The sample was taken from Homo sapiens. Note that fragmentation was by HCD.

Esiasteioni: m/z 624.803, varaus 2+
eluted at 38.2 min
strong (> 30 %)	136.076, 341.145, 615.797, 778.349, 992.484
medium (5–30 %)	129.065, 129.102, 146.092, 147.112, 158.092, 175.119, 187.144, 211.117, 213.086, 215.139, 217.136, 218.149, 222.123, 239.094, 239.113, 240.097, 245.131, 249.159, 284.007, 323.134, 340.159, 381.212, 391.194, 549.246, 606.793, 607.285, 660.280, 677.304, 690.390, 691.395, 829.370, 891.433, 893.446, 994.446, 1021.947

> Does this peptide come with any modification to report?
None to report.

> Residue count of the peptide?
Number of residues: 10.

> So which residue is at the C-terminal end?
Arginine [R].

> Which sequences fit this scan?
QQTLTQNMER (99%)

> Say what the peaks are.
mz,ion
158.09,y1-17
175.12,y1
187.14,int. TL-28
215.14,int. TL
239.11,b2-18
240.10,b2-17
340.16,b3-18
341.15,b3-17
549.25,y4
615.80,p-18^2
660.28,y5-17
677.30,y5
778.35,y6
891.43,y7
992.48,y8

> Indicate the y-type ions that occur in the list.
y1, y4, y5, y6, y7 and y8.